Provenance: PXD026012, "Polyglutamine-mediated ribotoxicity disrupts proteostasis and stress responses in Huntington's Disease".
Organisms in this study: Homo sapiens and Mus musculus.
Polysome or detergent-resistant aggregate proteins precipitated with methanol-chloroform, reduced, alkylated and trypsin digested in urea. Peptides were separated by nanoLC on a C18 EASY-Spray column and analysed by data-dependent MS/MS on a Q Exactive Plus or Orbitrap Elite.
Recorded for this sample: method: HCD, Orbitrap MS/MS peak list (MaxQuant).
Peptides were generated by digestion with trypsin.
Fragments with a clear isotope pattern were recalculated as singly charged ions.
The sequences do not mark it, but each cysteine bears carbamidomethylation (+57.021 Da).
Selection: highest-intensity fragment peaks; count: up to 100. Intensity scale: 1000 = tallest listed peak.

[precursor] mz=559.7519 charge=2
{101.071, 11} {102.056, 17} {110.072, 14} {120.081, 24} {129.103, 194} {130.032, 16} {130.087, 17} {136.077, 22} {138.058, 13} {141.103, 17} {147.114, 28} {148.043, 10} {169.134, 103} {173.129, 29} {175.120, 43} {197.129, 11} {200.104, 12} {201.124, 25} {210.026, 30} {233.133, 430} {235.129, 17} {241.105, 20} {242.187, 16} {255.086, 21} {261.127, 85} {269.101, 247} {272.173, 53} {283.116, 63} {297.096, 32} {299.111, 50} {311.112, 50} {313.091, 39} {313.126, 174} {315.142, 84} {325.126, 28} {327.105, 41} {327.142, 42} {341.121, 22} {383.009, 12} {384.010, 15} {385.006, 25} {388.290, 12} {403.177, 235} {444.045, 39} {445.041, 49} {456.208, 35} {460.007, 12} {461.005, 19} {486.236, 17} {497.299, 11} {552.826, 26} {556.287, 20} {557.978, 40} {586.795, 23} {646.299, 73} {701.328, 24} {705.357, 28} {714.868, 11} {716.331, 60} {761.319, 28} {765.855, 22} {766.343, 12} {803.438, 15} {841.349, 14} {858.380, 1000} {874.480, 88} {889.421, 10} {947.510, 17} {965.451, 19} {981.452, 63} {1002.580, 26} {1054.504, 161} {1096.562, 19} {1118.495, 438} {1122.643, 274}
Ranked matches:
1. M(+15.99)LPDK(+68.03)DCR, 0.55
Explained peaks:
mz,ion
858.380,y6
1118.495,parent
233.133,a2
261.127,b2
315.142,y4-17(2+)
646.299,y4
175.120,y1
486.236,y7(2+)
841.349,y6-17
766.343,b6-18
197.129,b2-64